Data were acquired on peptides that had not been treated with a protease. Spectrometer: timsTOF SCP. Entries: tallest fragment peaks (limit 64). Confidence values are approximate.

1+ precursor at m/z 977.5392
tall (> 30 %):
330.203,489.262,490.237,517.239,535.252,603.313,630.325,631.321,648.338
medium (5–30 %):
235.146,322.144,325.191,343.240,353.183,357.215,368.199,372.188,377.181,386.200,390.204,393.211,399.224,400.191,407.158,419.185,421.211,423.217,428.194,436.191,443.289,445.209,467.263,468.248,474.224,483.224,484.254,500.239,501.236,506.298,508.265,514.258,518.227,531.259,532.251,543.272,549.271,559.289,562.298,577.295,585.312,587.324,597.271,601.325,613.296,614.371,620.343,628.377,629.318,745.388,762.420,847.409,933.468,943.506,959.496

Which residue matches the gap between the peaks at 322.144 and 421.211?
The two peaks differ by 99.067; this matches valine (V), residue mass 99.068.

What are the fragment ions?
[(330.203, "y3 +PTI"), (443.289, "y4 +L"), (322.144, "b3 +ASY"), (421.211, "b4 +V"), (535.252, "b5 +N"), (648.338, "b6 +L"), (745.388, "b7 +P"), (517.239, "b5-H2O"), (518.227, "b5-NH3"), (630.325, "b6-H2O"), (631.321, "b6-NH3"), (393.211, "a4"), (620.343, "a6"), (325.191, "int(NLP)"), (377.181, "int(YVN)")]

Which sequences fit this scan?
#1 ASYVNLPTI - 99%